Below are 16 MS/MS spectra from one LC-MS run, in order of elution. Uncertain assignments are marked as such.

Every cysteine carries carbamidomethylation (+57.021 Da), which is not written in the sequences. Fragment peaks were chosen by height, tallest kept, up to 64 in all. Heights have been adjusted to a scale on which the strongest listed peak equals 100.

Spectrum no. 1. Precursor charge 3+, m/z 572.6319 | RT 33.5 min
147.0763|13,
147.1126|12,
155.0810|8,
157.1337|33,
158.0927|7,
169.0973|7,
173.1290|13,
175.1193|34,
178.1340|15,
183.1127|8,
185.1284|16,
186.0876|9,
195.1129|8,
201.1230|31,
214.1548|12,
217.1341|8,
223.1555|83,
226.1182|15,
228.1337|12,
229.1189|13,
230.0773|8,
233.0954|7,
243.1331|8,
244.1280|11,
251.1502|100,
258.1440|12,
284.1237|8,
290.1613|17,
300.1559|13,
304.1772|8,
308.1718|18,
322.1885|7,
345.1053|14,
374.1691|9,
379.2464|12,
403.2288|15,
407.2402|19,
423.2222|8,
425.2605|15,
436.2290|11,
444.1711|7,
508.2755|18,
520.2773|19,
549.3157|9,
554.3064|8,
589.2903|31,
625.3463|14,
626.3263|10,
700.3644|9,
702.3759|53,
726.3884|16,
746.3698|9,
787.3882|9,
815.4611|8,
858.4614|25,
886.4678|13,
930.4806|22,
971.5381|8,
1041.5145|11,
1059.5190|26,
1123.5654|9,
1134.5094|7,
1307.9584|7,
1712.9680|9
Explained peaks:
* 175.1193 = y1 +R
* 425.2605 = y3 +HI
* 554.3064 = y4 +E
* 625.3463 = y5 +A
* 726.3884 = y6 +T
* 930.4806 = y8 +GF
* 1059.5190 = y9 +E
* 185.1284 = b2 +AL
* 300.1559 = b3 +D
* 158.0927 = y1-NH3
* 1041.5145 = y9-H2O
* 157.1337 = a2
Candidates:
* ALDLDKEGFTAEHIR as its M+1 isotope, 0.99
Chemical formula: C75H119N21O25
Monoisotopic mass: 1713.8686 Da
Matched intensity: 21%
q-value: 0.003
Protein: E3 ubiquitin-protein ligase listerin (MMYC01_203780, A0A175W7L0)
Stretches of unproven order: A1-L2, L4-K6, G8-F9, H13-I14

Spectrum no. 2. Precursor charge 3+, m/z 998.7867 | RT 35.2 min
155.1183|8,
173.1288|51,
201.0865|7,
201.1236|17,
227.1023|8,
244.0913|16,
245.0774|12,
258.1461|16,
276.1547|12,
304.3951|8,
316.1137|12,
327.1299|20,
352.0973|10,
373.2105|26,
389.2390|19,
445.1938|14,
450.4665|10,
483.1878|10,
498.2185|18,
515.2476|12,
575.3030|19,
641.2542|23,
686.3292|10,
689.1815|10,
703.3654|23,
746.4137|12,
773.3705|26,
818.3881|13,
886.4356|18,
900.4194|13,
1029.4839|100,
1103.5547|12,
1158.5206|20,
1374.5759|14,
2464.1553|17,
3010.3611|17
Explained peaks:
* 276.1547 = y2 +EK
* 389.2390 = y3 +I
* 575.3030 = y5 +GE
* 703.3654 = y6 +Q
* 818.3881 = y7 +D
* 1029.4839 = y9 +PN
* 515.2476 = y9^2
* 1158.5206 = y10 +E
* 1374.5759 = y12 +DT
* 201.1236 = b2 +TV
* 445.1938 = b4 +DE
* 773.3705 = b7 +AKE
* 886.4356 = b8 +L
* 258.1461 = y2-H2O
* 686.3292 = y6-NH3
* 498.2185 = b5-H2O
* 173.1288 = a2
* 201.0865 = internal EA
* 227.1023 = internal EP
* 244.0913 = internal NE
* 245.0774 = internal DE
* 316.1137 = internal DEA
* 327.1299 = internal PND
* 641.2542 = internal PNDQGE
Candidates:
* TVDEAKELAEQNEYDTEPNDQGEIEK, 0.90
Chemical formula: C124H192N32O54
Monoisotopic mass: 2993.3262 Da
Matched intensity: 76%
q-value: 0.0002
Protein: quinol--cytochrome-c reductase (MMYC01_202821, A0A175W7Q4)
Peptide ends: one end was not made by the enzyme
Stretches of unproven order: T1-V2, D3-E4, A5-E7, A9-Y14, D15-T16, P18-N19, G22-E23, E25-K26

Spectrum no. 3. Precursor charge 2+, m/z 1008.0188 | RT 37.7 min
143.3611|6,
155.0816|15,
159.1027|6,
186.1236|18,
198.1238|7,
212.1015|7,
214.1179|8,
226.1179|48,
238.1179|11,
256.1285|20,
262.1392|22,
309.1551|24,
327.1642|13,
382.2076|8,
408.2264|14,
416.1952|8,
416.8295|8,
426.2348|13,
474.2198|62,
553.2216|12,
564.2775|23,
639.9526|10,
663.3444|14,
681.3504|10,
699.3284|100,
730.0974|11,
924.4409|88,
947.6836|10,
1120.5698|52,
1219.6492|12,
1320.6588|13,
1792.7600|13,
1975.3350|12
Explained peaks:
* 262.1392 = y2 +DK
* 474.2198 = y4 +PD
* 699.3284 = y6 +PQ
* 924.4409 = y8 +PQ
* 1120.5698 = y10 +PV
* 214.1179 = b2 +NV
* 186.1236 = a2
* 155.0816 = internal PG
* 198.1238 = internal PQ-CO
* 226.1179 = internal PQ
* 238.1179 = internal PGT-H2O
* 256.1285 = internal PGT
* 309.1551 = internal TPQ-H2O
* 327.1642 = internal TPQ
* 426.2348 = internal PQTV
* 553.2216 = internal PQPDD
Candidates:
* NVPGTPQTVPVPQPQPDDK as its M+1 isotope, 0.90
Chemical formula: C88H140N24O30
Monoisotopic mass: 2013.0167 Da
Matched intensity: 73%
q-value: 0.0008
Protein: Dolichyl-phosphate-mannose--protein mannosyltransferase (MMYC01_201414, A0A175WBP6)
Stretches of unproven order: N1-V2, P3-V9, P10-V11, P12-Q13, P14-Q15, P16-D17, D18-K19

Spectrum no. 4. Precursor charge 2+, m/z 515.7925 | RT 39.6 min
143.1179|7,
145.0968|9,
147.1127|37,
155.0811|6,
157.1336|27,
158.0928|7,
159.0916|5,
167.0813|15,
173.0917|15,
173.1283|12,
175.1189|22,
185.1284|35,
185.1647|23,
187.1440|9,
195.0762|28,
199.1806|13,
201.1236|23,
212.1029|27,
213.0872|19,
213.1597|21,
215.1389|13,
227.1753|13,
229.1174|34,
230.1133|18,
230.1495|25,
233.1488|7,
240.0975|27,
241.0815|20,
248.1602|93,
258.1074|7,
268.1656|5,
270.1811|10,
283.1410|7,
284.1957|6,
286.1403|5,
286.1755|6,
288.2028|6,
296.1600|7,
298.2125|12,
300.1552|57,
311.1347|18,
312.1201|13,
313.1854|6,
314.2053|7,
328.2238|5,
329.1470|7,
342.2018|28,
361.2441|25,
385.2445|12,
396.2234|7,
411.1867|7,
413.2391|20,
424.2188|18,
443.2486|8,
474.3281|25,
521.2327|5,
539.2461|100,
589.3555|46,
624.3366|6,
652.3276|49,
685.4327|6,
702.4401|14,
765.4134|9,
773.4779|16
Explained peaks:
* 147.1127 = y1 +K
* 248.1602 = y2 +T
* 361.2441 = y3 +I
* 474.3281 = y4 +L
* 589.3555 = y5 +D
* 702.4401 = y6 +L
* 773.4779 = y7 +A
* 258.1074 = b2 +QE
* 329.1470 = b3 +A
* 230.1495 = y2-H2O
* 286.1755 = y5-H2O^2
* 443.2486 = y8-NH3^2
* 240.0975 = b2-H2O
* 241.0815 = b2-NH3
* 311.1347 = b3-H2O
* 312.1201 = b3-NH3
* 424.2188 = b4-H2O
* 539.2461 = b5-H2O
* 652.3276 = b6-H2O
* 765.4134 = b7-H2O
* 230.1133 = a2
* 157.1336 = internal AL-CO
* 185.1284 = internal AL
* 187.1440 = internal IT-CO
* 199.1806 = internal LI-CO
* 201.1236 = internal LD-CO
* 215.1389 = internal IT
* 227.1753 = internal LI
* 229.1174 = internal LD
* 300.1552 = internal ALD
* 328.2238 = internal LIT
* 342.2018 = internal LDL
* 413.2391 = internal ALDL
Candidates:
* QEALDLITK, 0.99
Chemical formula: C45H79N11O16
Monoisotopic mass: 1029.5706 Da
Matched intensity: 72%
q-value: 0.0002
Protein: Enolase (MMYC01_204193, A0A175W3F4)
Peptide ends: one end was not made by the enzyme
Stretches of unproven order: Q1-E2

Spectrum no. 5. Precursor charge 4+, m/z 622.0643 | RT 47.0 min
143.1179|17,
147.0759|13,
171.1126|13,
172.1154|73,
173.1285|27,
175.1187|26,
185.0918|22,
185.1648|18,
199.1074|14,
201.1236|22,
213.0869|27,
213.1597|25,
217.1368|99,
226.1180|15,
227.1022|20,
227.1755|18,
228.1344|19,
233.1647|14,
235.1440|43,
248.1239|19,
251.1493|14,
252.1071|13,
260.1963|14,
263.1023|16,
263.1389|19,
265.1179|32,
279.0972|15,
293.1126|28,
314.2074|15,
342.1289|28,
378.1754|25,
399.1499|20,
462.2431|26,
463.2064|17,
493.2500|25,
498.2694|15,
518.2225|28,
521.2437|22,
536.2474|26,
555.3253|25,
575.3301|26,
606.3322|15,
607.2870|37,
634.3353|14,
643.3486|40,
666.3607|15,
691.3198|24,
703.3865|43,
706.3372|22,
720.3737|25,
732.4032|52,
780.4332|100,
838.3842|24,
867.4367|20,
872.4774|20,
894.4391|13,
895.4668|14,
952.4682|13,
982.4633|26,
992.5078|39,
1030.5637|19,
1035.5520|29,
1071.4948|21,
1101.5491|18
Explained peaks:
* 260.1963 = y2 +LK
* 555.3253 = y5 +TGH
* 780.4332 = y7 +PQ
* 895.4668 = y8 +D
* 992.5078 = y9 +P
* 666.3607 = y6-NH3
* 217.1368 = a2
Candidates:
* MIPLHNLQPEDGFPDPQTGHLK as its M+1 isotope, 0.60

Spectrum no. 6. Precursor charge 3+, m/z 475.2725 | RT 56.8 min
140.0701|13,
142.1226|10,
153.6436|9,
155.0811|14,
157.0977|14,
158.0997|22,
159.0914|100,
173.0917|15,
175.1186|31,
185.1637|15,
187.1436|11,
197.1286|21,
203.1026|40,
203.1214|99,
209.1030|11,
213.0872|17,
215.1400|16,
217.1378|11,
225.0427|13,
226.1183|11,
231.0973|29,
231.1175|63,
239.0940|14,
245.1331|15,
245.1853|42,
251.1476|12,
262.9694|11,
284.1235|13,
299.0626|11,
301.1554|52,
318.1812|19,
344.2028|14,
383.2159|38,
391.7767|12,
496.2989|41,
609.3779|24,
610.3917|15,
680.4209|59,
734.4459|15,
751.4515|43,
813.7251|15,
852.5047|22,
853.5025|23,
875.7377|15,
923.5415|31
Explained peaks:
* 175.1186 = y1 +R
* 383.2159 = y3 +HA
* 496.2989 = y4 +L
* 609.3779 = y5 +L
* 680.4209 = y6 +A
* 751.4515 = y7 +A
* 852.5047 = y8 +T
* 923.5415 = y9 +A
* 157.0977 = b2 +GV
* 853.5025 = y8 13C
Candidates:
* GVLTEATAALLHAR as its M+1 isotope, 0.99
Chemical formula: C62H107N19O19
Monoisotopic mass: 1421.7991 Da
Matched intensity: 29%
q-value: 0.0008
Protein: Cohesin subunit psc3 (MMYC01_206884, A0A175VZA9)
Stretches of unproven order: G1-V2, L3-E5, H12-A13

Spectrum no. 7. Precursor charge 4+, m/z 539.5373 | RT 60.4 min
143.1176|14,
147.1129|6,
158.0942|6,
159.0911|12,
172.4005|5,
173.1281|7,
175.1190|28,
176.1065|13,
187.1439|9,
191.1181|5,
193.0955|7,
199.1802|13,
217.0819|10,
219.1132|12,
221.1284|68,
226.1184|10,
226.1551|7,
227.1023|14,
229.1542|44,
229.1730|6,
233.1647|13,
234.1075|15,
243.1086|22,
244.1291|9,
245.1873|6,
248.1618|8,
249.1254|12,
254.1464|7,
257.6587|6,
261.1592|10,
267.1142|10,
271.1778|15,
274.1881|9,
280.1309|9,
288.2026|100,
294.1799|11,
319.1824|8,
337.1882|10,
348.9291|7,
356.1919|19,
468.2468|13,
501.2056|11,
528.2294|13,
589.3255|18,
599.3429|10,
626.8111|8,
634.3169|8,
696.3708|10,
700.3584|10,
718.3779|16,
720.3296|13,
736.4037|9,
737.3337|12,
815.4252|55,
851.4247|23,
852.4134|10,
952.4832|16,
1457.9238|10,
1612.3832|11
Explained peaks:
* 175.1190 = y1 +R
* 288.2026 = y2 +I
* 589.3255 = y5 +SVD
* 718.3779 = y6 +E
* 815.4252 = y7 +P
* 952.4832 = y8 +H
* 249.1254 = b2 +TF
* 158.0942 = y1-NH3
* 271.1778 = y2-NH3
* 700.3584 = y6-H2O
* 221.1284 = a2
* 356.1919 = internal INQ
* 528.2294 = internal PESVD
Candidates:
* TFEDKINQILHPESVDIR as its M+1 isotope, 0.90
Chemical formula: C95H152N26O31
Monoisotopic mass: 2153.1117 Da
Matched intensity: 43%
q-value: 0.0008
Protein: Serrate RNA effector molecule (MMYC01_202593, A0A175W9P6)
Stretches of unproven order: T1-F2, E3-L10, S14-D16

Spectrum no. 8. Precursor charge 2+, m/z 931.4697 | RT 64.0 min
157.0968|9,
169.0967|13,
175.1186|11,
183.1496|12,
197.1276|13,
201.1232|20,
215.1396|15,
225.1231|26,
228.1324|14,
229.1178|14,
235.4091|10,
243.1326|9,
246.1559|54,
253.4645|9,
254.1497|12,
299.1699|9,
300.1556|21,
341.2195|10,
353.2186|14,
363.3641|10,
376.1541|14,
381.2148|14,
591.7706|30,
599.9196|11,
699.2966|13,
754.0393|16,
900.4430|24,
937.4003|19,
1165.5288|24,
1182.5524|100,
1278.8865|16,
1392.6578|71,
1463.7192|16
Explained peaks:
* 175.1186 = y1 +R
* 246.1559 = y2 +A
* 1182.5524 = y10
* 591.7706 = y10^2
* 1392.6578 = y12 +PI
* 1463.7192 = y13 +A
* 243.1326 = b2 +EL
* 300.1556 = b3 +G
* 1165.5288 = y10-NH3
* 225.1231 = b2-H2O
* 381.2148 = b4-H2O
* 215.1396 = a2
* 157.0968 = internal GV
* 169.0967 = internal AP
* 228.1324 = internal GVA
* 341.2195 = internal LGVA
Candidates:
* ELGVAPIPPSEFYTDAR, 0.90
Chemical formula: C85H128N20O27
Monoisotopic mass: 1860.9258 Da
Matched intensity: 65%
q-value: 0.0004
Protein: Kynurenine--oxoglutarate transaminase BNA3 (MMYC01_201988, A0A175WF45)
Peptide ends: one end was not made by the enzyme
Stretches of unproven order: E1-L2, P6-I7, P8-D15

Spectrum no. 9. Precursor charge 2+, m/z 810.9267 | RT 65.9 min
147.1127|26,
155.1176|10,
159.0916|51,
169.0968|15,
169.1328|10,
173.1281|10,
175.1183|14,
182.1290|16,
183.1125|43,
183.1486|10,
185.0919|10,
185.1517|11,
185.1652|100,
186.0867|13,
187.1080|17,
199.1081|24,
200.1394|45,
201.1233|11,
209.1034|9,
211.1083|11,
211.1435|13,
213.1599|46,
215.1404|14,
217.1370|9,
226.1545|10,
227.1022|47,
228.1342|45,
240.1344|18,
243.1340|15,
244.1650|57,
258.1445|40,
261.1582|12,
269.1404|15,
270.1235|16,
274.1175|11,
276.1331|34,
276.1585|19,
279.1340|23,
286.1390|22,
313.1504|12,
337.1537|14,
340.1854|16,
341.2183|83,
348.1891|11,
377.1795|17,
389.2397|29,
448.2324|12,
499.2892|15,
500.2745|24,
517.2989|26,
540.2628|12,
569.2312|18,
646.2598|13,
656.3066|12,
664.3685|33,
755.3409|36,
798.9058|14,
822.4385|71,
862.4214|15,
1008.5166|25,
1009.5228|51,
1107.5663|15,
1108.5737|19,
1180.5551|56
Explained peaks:
* 147.1127 = y1 +K
* 276.1585 = y2 +E
* 389.2397 = y3 +I
* 517.2989 = y4 +Q
* 664.3685 = y5 +F
* 822.4385 = y7 +GT
* 1008.5166 = y8 +W
* 1180.5551 = y10 +GD
* 213.1599 = b2 +LV
* 341.2183 = b3 +Q
* 258.1445 = y2-H2O
* 499.2892 = y4-H2O
* 500.2745 = y4-NH3
* 185.1652 = a2
* 200.1394 = internal VQ-CO
* 215.1404 = internal IE-CO
* 228.1342 = internal VQ
* 243.1340 = internal IE
* 276.1331 = internal FQ
* 377.1795 = internal TFQ
* 159.0916 = immonium W
* 1009.5228 = y8 13C
Candidates:
* LVQVGDWGTFQIEK as its M+1 isotope, 0.99
Chemical formula: C75H114N18O22
Monoisotopic mass: 1618.8355 Da
Matched intensity: 55%
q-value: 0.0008
Protein: Ribosome biogenesis protein tsr1 (MMYC01_202106, A0A175WBT5)
Stretches of unproven order: L1-V2, G5-D6, G8-T9

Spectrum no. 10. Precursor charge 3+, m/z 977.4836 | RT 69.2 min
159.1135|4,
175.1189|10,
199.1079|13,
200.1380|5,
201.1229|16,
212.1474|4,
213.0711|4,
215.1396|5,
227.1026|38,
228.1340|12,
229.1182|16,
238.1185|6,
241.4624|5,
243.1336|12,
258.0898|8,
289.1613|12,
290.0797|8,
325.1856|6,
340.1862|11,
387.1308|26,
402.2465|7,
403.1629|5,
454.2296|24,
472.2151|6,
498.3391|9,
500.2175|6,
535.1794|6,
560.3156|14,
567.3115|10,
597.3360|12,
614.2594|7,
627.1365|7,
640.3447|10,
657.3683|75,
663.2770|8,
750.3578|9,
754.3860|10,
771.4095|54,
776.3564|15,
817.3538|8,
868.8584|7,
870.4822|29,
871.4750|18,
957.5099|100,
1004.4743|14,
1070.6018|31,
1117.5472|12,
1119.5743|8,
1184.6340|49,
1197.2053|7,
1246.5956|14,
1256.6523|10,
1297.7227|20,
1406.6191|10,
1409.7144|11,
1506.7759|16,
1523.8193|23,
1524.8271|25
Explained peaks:
* 175.1189 = y1 +R
* 289.1613 = y3 +GG
* 402.2465 = y4 +L
* 560.3156 = y6 +GT
* 657.3683 = y7 +P
* 771.4095 = y8 +N
* 870.4822 = y9 +V
* 957.5099 = y10 +S
* 1070.6018 = y11 +L
* 1184.6340 = y12 +N
* 1297.7227 = y13 +L
* 1523.8193 = y15 +PE
* 229.1182 = b2 +DI
* 1004.4743 = b9
* 1117.5472 = b10 +L
* 1246.5956 = b11 +E
* 1406.6191 = b12 +C
* 640.3447 = y7-NH3
* 754.3860 = y8-NH3
* 1506.7759 = y15-NH3
* 201.1229 = a2
* 199.1079 = internal PE-CO
* 200.1380 = internal LN-CO
* 215.1396 = internal TL
* 227.1026 = internal PE
* 228.1340 = internal LN
* 243.1336 = internal LE
* 258.0898 = internal CP
* 290.0797 = internal EC
* 340.1862 = internal PEL
* 387.1308 = internal ECP
* 403.1629 = internal LEC
* 454.2296 = internal PELN
* 500.2175 = internal LECP
* 567.3115 = internal PELNL
* 1524.8271 = y15 13C
Candidates:
* DILKSESCALECPELNLSVNPGTLGGR as its M+1 isotope, 0.99
Chemical formula: C122H205N35O44S2
Monoisotopic mass: 2928.4321 Da
Matched intensity: 81%
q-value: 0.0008
Protein: Zinc finger protein ZPR1 (MMYC01_200747, A0A175WIS4)
Stretches of unproven order: D1-I2, L3-A9, P13-E14, G22-T23

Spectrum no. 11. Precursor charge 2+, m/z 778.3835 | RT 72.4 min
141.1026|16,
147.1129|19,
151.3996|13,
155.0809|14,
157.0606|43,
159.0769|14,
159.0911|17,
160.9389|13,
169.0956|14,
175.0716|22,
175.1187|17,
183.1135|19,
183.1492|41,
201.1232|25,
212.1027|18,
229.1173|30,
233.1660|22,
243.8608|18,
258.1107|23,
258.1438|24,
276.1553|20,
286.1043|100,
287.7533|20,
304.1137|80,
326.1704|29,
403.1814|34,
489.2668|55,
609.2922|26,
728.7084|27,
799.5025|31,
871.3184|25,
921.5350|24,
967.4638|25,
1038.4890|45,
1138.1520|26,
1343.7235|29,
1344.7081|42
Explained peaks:
* 147.1129 = y1 +K
* 276.1553 = y2 +E
* 609.2922 = y5 +DFA
* 967.4638 = y8 +NIM
* 1038.4890 = y9 +A
* 175.0716 = b2 +SS
* 304.1137 = b3 +E
* 403.1814 = b4 +V
* 258.1438 = y2-H2O
* 157.0606 = b2-H2O
* 286.1043 = b3-H2O
* 201.1232 = internal EV-CO
* 229.1173 = internal EV
Candidates:
* SSEVIANIMDFAEK as its M+2 isotope, 0.99
Chemical formula: C67H108N16O24S
Monoisotopic mass: 1552.7443 Da
Matched intensity: 47%
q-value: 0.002
Protein: DNA topoisomerase 2 (MMYC01_208702, A0A175VTD9)
Stretches of unproven order: N7-M9, D10-A12

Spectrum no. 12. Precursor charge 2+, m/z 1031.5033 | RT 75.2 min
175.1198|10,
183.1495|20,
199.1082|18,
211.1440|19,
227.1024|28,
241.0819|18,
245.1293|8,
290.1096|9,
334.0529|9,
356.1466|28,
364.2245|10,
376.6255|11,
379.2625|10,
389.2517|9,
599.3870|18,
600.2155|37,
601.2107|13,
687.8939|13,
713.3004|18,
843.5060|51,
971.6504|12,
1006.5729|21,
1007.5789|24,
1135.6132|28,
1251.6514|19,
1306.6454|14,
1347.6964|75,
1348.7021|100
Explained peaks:
* 175.1198 = y1 +R
* 389.2517 = y3 +TL
* 599.3870 = y5 +PL
* 843.5060 = y7 +PF
* 1006.5729 = y8 +Y
* 1135.6132 = y9 +E
* 1347.6964 = y11 +PD
* 211.1440 = b2 +LP
* 713.3004 = b6
* 183.1495 = a2
* 199.1082 = internal PE-CO
* 227.1024 = internal PE
* 245.1293 = internal PF
* 356.1466 = internal PEE
* 600.2155 = internal PEEED
* 1007.5789 = y8 13C
* 1348.7021 = y11 13C
Candidates:
* LPEEEDPDEYPFPLTLR as its M+2 isotope, 0.99
Chemical formula: C94H138N20O32
Monoisotopic mass: 2058.9786 Da
Matched intensity: 79%
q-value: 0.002
Protein: Glycogen [starch] synthase (MMYC01_201455, A0A175WCW0)
Stretches of unproven order: L1-P2, E3-D6, P7-D8, P11-F12, P13-L14, T15-L16

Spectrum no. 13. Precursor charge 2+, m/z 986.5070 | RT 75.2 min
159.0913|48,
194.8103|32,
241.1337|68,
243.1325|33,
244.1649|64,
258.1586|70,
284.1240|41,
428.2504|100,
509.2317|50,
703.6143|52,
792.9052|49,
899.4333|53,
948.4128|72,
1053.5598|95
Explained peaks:
* 244.1649 = y2 +PK
* 428.2504 = y4 +PS
* 1053.5598 = y11
* 258.1586 = a2
* 243.1325 = internal LE
* 284.1240 = internal PAD
* 159.0913 = immonium W
Candidates:
* WVYDLELPADGSVVPSPK, 0.60

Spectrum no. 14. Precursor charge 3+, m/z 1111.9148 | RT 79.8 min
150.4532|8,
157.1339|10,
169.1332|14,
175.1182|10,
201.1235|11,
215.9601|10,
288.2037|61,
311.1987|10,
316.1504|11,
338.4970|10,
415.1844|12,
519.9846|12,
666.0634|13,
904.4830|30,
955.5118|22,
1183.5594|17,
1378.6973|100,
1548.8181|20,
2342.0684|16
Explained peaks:
* 175.1182 = y1 +R
* 288.2037 = y2 +I
* 904.4830 = y8
* 1378.6973 = y12
* 1548.8181 = y14 +GI
* 955.5118 = b9
* 157.1339 = a2
* 201.1235 = internal IS
* 316.1504 = internal DIS
* 415.1844 = internal IGED
Candidates:
* ALIGEDLKDISIDAESLGIPVYDTNTGKDIR as its M+2 isotope, 0.60

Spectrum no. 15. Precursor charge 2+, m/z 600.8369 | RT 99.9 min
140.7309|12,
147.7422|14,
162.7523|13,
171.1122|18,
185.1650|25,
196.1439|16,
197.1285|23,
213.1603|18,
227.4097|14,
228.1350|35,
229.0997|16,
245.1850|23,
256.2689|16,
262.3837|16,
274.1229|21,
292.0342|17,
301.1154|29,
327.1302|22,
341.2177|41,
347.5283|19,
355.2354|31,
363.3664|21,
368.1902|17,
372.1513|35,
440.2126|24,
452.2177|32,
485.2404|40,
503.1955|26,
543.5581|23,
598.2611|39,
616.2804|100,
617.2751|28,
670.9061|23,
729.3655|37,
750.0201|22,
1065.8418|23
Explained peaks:
* 245.1850 = y2 +LL
* 171.1122 = b2 +LG
* 228.1350 = b3 +G
* 485.2404 = b6 +DAA
* 616.2804 = b7 +M
* 729.3655 = b8 +L
* 355.2354 = y3-H2O
* 598.2611 = b7-H2O
* 274.1229 = internal AAM
* 301.1154 = internal GGDA
* 341.2177 = internal LVQ
Candidates:
* LGGDAAMLVQLL, 0.99
Chemical formula: C53H93N13O16S
Monoisotopic mass: 1199.6584 Da
Matched intensity: 45%
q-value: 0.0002
Protein: Importin subunit beta-3 (MMYC01_207965, A0A175VUR9)
Peptide ends: one end was not made by the enzyme
Stretches of unproven order: L1-G2, D4-A6, V9-Q10

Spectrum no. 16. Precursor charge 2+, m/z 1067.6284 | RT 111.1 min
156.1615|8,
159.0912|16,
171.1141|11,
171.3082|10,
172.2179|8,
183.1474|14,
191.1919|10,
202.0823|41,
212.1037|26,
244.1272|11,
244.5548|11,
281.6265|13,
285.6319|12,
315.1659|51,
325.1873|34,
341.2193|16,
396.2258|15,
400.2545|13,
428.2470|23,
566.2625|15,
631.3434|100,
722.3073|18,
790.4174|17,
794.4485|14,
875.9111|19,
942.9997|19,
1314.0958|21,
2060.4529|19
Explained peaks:
* 631.3434 = y6
* 202.0823 = b2 +SN
* 315.1659 = b3 +I
* 428.2470 = b4 +I
* 400.2545 = a4
* 325.1873 = internal LPN
* 341.2193 = internal NII
Candidates:
* SNIILPNLIPTLITPPISAF, 0.55

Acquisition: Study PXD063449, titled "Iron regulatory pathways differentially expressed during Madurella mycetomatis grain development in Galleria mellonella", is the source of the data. The sample is from Madurella mycetomatis. Mycelia grown 7 days in iron-deplete medium, ground in liquid nitrogen, SDS lysis, FASP tryptic digest; 250 ng peptides on Dionex RSLCnano with Q Exactive, 2 h 13 min gradient, Top15 DDA; Proteome Discoverer search. Recorded for this sample: strain: MM55; material: mycelia; treatment: iron limitation; time: 7 days; medium: iron-deplete yeast nitrogen base with glucose and glutamine, pH 6.5; extract: SDS lysate, FASP tryptic digest. Digestion enzyme: trypsin. The spectra come from Q Exactive, and fragmentation was by HCD.